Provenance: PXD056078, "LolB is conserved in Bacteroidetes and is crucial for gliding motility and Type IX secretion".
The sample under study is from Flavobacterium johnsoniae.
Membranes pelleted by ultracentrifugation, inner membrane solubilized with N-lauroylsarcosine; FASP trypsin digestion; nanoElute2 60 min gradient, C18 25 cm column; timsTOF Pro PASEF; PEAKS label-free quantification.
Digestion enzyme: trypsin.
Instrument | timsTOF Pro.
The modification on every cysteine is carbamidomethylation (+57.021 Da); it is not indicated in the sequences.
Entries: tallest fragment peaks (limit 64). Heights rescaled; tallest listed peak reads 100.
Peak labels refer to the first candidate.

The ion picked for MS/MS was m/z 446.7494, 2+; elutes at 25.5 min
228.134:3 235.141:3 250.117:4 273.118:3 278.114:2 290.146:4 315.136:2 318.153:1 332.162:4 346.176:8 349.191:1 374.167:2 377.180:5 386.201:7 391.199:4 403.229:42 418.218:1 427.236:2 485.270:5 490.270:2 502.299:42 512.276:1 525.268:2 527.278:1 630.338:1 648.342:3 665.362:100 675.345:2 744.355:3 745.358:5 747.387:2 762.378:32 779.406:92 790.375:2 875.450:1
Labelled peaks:
- 290.146: y2
- 403.229: y3
- 502.299: y4
- 665.362: y5
- 779.406: y6
- 228.134: b2
- 391.199: b3
- 490.270: b4
- 273.118: y2-NH3
- 386.201: y3-NH3
- 485.270: y4-NH3
- 648.342: y5-NH3
- 762.378: y6-NH3
- 374.167: b3-NH3
- 250.117: int NY-CO
- 278.114: int NY
- 377.180: int NYV
Leading candidate: INYVLDR - 99%
Calculated monoisotopic mass: 891.4814 Da
Mass error: +3.2 ppm
Intensity explained: 89%
Order not fixed by the main ion series: D6-R7